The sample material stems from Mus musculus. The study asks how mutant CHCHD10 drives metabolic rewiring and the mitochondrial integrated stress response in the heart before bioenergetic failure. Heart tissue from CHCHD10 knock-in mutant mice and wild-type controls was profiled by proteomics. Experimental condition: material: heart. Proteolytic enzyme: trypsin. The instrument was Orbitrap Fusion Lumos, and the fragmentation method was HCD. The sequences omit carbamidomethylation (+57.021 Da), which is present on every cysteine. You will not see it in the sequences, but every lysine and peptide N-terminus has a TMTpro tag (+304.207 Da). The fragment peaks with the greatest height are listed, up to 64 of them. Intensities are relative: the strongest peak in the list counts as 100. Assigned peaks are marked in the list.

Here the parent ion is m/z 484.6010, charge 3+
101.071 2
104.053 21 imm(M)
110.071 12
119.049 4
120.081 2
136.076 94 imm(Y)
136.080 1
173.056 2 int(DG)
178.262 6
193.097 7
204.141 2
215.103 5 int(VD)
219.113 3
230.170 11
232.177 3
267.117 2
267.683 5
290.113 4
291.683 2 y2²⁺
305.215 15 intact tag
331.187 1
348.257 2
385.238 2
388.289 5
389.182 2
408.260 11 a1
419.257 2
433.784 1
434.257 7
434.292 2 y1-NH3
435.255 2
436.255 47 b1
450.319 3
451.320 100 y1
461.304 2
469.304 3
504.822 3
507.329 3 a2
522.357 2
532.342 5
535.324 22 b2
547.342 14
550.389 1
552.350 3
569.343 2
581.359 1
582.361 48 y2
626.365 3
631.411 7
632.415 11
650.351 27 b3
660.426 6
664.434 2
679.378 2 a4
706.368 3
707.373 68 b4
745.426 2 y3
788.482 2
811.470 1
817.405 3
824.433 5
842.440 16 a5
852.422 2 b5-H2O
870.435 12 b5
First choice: MVDGYMK
Conf.: firm, 99%
Chemical formula: C52[13C]14H108N10[15N]4O17S2
Mass error: +0.2 ppm
Intensity explained: 74%
Backbone bonds with an ion: 6 of 6
Neutral mass: 1450.781 Da